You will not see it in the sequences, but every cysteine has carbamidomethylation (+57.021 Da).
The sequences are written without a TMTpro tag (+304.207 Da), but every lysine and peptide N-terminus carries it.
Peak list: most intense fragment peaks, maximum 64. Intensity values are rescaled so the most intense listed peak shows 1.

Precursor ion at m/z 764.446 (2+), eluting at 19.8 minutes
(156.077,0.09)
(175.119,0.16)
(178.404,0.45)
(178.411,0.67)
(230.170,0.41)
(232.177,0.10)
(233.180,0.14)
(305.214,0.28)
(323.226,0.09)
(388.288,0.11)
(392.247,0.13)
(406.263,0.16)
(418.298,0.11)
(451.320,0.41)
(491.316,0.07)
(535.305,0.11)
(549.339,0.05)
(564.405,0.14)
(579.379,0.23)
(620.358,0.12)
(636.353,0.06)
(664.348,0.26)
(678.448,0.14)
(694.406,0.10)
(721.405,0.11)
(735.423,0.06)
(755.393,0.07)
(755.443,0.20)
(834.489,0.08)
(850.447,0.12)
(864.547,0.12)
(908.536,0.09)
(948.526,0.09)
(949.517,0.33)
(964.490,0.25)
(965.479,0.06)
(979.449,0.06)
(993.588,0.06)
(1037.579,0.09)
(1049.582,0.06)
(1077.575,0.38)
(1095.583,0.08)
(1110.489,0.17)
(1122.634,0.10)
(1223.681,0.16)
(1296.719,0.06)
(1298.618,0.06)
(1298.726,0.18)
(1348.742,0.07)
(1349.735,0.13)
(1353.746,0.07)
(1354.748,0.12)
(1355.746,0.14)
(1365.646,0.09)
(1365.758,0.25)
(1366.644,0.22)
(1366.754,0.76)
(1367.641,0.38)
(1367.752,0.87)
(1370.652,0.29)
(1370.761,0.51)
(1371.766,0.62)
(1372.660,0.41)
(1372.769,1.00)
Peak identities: y1 = 451.320, b7 = 1077.575, b6 = 949.517, whole tag = 305.214, y2 = 579.379, precursor-H2O++ = 755.443, b1 = 392.247, b3 = 620.358, b4 = 721.405, y3 = 694.406, y5 = 908.536, y6 = 1037.579, b5 = 834.489, b2 = 491.316, a7 = 1049.582
First choice: SVETLDQK
Confidence in the match: fairly high
PTMs: only the fixed ones
Monoisotopic mass: 1526.8801 Da
Explained intensity: 20%
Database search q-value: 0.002
Observed mass: 1526.877 Da
Stretches of unproven order: none
Another precursor seems to contribute: TEEVSNLK [z=2] - b2 = 535.305, y2 = 564.405, b3 = 664.348, y3 = 678.448, b5 = 850.447, y5 = 864.547, b6 = 964.490, y6 = 993.588, y7 = 1122.634

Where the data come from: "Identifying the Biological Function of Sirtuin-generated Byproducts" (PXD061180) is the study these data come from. The specimen is from Homo sapiens. The sample: strain: HCT116; material: cell lysate; extract: soluble fraction after 48-58 °C heat gradient; multiplexed treatments: water control, O-acetyl-ADP-ribose, ADP-ribose, nicotinamide, NAD, AMP (1 mM each). Digestion enzyme: trypsin. Peptides were fragmented with HCD and the spectra were recorded on Orbitrap Fusion Lumos.